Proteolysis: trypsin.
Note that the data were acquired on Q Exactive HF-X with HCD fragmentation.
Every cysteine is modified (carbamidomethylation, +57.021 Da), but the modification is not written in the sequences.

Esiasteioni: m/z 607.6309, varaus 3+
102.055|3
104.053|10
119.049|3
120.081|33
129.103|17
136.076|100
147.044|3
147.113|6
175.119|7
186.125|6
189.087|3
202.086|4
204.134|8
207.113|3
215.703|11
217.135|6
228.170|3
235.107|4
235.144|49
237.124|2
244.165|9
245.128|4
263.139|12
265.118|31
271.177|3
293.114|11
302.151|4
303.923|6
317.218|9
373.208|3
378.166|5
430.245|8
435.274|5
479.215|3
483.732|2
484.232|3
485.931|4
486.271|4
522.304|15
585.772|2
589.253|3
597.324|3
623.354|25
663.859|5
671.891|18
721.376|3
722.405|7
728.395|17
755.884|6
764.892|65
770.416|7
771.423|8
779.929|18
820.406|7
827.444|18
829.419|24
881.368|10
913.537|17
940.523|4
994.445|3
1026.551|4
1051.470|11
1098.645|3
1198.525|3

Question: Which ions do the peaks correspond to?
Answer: 102.06 = E immonium; 120.08 = F immonium; 136.08 = Y immonium; 175.12 = y1; 189.09 = internal TS; 207.11 = internal SF-28; 235.11 = internal SF; 265.12 = a2; 271.18 = y2-17; 293.11 = b2; 435.27 = y3; 522.30 = y4; 623.35 = y5; 663.86 = y11^2; 721.38 = y12^2; 755.88 = y13-18^2; 764.89 = y13^2; 770.42 = y6; 820.41 = y14-18^2; 827.44 = y7; 829.42 = y14^2; 881.37 = b7; 940.52 = y8; 994.45 = b8; 1051.47 = b9; 1198.53 = b10

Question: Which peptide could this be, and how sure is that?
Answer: YESDRTELGFTSFIR (0.99)
Probably mixed in: YVDTPFGKPSDALILGK [z=3] - 147.11 = y1; 204.13 = y2; 263.14 = b2; 317.22 = y3; 378.17 = b3; 479.22 = b4; 913.54 = y9